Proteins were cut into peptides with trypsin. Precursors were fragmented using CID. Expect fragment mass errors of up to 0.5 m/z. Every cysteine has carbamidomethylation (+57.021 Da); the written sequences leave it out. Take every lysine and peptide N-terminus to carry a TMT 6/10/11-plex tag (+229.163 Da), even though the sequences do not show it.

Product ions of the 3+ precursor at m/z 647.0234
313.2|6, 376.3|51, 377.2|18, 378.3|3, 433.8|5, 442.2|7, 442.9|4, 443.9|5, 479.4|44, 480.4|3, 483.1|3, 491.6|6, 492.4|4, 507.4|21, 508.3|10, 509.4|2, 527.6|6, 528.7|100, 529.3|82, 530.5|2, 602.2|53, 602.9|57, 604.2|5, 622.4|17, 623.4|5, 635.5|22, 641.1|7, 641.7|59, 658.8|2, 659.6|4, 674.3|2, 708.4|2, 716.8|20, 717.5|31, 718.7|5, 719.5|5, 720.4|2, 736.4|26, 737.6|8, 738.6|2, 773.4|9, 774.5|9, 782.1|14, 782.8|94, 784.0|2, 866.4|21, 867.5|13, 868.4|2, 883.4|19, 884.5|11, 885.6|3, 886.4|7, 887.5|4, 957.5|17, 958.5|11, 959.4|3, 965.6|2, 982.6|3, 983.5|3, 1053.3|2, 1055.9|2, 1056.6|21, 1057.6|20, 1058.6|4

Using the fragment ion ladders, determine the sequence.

Charge 3+ and m/z 647.0234 put the neutral mass of the precursor at 1938.048 Da.

Start at 19.018 (water plus a proton) and follow the y series from the C-terminus:
y1 376.3: +357.3 = K(+229.16)
y2 507.4: +131.1 = M
y3 622.4: +115.0 = D
y4 736.4: +114.0 = N
y5 883.4: +147.0 = F
y6 982.6: +99.2 = V
MH+ exceeds the last y ion by 956.5, corresponding to an unassigned stretch

b series (read from the N-terminus; start 1.007, a proton):
b? 773.4: +772.4 = a gap that could be K(+229.16) + W, after taking off the terminal +229.16
b? 886.4: +113.0 = L/I
b? 957.5: +71.1 = A
b? 1056.6: +99.1 = V

So far the sequence reads {772.4}LAVFNDMK, with masses in place of the unread parts. Any L could be I.

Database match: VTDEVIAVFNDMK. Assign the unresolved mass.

- [+229.1629]-VTDEV: calculated 772.417, observed 772.4
The peptide's calculated mass is 1938.054 Da.

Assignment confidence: 99%
Fragment ions:
376.3 → y1
377.2 → y1 M+1
443.9 → b6 2+
479.4 → b7 2+
507.4 → y2
528.7 → b8 2+
602.2 → b9 2+
622.4 → y3
623.4 → y3 M+1
659.6 → b10 2+
716.8 → b11 2+
736.4 → y4
737.6 → y4 M+1
773.4 → b5
782.8 → b12 2+
866.4 → y5-NH3
867.5 → y5-NH3 M+1
883.4 → y5
884.5 → y5 M+1
886.4 → b6
887.5 → b6 M+1
957.5 → b7
958.5 → b7 M+1
982.6 → y6
983.5 → y6 M+1
1056.6 → b8